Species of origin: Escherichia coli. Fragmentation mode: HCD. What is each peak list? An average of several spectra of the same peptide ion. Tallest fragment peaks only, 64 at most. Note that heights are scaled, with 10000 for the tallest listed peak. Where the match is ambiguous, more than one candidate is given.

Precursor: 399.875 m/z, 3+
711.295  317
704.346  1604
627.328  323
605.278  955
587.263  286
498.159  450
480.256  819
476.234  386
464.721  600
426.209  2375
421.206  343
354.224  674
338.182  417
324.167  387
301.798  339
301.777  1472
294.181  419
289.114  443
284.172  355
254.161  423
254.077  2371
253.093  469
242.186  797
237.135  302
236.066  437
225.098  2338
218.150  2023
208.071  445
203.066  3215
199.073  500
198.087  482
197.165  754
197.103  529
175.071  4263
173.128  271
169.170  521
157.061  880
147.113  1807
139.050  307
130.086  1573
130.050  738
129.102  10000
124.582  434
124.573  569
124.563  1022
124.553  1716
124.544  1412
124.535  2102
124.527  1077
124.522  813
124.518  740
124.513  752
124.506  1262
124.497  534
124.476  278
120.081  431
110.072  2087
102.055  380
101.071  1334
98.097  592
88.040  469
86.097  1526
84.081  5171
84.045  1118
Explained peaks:
147.113 → y1
218.150 → y2
476.234 → y4
605.278 → y5
704.346 → y6
421.206 → y7++
464.721 → y8++
130.086 → y1-NH3
587.263 → y5-H2O
129.102 → a1
242.186 → a2
324.167 → SHV internal
338.182 → ISH internal
84.045 → Imm-E-H2O
84.081 → Imm-K-NH3
86.097 → Imm-L/I
102.055 → Imm-E
110.072 → Imm-H
Peptide call: [Carbamidomethyl]-VISHVEEEAK (confidence 0.85) or VISH[Carbamidomethyl]VEEEAK (confidence 0.15)
The doubt is over which residue is modified.
Chemical formula: C51H84N14O19
Calculated mass: 1196.6037 Da
Explained intensity: 42%
Source protein: Universal stress protein F (uspF, P37903)
Protein positions: 20-29
Organism: Escherichia coli
Order not shown by the fragments: V1-I2